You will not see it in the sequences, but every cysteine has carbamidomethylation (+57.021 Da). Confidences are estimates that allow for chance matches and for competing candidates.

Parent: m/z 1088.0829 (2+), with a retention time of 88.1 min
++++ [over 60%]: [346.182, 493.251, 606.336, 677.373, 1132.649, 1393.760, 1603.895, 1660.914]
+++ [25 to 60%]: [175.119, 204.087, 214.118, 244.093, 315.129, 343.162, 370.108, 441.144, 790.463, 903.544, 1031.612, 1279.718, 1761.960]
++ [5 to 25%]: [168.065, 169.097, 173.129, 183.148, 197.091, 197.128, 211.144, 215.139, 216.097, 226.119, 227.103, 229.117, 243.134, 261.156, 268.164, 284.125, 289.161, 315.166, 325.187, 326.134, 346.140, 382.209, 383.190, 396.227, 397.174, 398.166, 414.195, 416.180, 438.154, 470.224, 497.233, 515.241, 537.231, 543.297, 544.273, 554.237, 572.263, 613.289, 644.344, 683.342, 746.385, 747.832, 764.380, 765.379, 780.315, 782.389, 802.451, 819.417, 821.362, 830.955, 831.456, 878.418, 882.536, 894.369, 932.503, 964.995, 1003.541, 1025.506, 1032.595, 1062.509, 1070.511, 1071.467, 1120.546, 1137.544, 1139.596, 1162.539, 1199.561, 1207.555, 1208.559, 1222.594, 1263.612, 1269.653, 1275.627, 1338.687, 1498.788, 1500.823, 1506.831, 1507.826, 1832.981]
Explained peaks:
175.119 y1
289.161 y2
346.182 y3
493.251 y4
606.336 y5
677.373 y6
790.463 y7
903.544 y8
1031.612 y9
1132.649 y10
1279.718 y11
1393.760 y12
1506.831 y13
1603.895 y14
802.451 y14 2+
1660.914 y15
830.955 y15 2+
1761.960 y16
1832.981 y17
214.118 b2
343.162 b3
414.195 b4
515.241 b5
572.263 b6
1498.788 b14
197.091 b2-NH3
326.134 b3-NH3
397.174 b4-NH3
497.233 b5-H2O
765.379 b8-NH3
1025.506 b10-H2O
315.166 a3
544.273 a6
183.148 internal PI-CO
211.144 internal PI
216.097 internal NE-CO
244.093 internal NE
268.164 internal GPI
315.129 internal NEA
325.187 internal PIN
382.209 internal GPIN
416.180 internal NEAT
1507.826 y13 13C
Hits:
  VNEATGPINFTQLLALFGNR (prob. 99%)
PTMs: none | Formula: C98H155N27O29 | Error: +1.3 ppm | Cleavages seen: 18 of 19 | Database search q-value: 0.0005 | From protein: EF-hand domain-containing protein (PSYICH_LOCUS14767, A0A9P0D530) | Position in protein: 97-116 | Protein's organism: Psylliodes chrysocephalus | Peptide ends: one end was not made by the enzyme | Residues whose order the peaks leave open: V1-N2

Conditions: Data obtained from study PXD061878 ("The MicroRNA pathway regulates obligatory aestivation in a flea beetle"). Organism: Psylliodes chrysocephalus. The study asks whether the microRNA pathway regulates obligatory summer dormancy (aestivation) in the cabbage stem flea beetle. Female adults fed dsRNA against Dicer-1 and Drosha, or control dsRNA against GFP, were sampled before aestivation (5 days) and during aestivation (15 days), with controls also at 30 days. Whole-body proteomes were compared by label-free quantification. Recorded for this sample: material: whole body, adult females (pool of 4). Enzyme: trypsin. Fragmentation by HCD; spectra measured on Q Exactive.